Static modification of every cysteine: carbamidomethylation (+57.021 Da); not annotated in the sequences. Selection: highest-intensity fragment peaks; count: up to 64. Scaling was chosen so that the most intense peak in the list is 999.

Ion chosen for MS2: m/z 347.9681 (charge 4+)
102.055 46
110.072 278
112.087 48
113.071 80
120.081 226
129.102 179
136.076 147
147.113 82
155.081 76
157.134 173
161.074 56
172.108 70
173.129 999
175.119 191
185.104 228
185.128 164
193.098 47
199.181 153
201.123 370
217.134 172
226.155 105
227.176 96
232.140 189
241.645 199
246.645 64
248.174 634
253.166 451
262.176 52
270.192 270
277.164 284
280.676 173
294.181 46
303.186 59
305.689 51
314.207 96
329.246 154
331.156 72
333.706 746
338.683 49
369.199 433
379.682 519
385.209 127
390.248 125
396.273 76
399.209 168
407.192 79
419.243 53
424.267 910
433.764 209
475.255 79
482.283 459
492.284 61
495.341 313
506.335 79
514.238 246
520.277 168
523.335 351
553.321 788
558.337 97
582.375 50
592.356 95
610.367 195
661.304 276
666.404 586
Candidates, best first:
1) LRPGVSILALHGR [0.99]
Share of listed intensity explained: 68%; Source protein: Probable ATP-dependent RNA helicase DDX10 (DDX10, Q13206); Location: 336-348; Species: Homo sapiens; Precursor neutral mass: 1387.843 Da; Residues the ladder does not order: L1-R2, P3-G4
Ions assigned:
110.072: H immonium
112.087: R-NH3 immonium
155.081: PG internal
157.134: LA-CO internal
173.129: SI-CO internal
175.119: y1
185.104: y3^2
185.128: LA internal
199.181: IL-CO internal
201.123: SI internal
227.176: IL internal
232.140: y2
241.645: y4^2
253.166: b2-NH3
270.192: b2
277.164: y5^2
305.689: b6^2
314.207: SIL internal
333.706: y6^2
369.199: y3
390.248: y7^2
396.273: a4
424.267: b4
433.764: y8^2
482.283: y4
495.341: a5
523.335: b5
553.321: y5
582.375: a6
592.356: b6-H2O
610.367: b6
666.404: y6

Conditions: The sample is from Homo sapiens. Experimental condition: material: glioblastoma cell line cells. Fragmentation mode: HCD.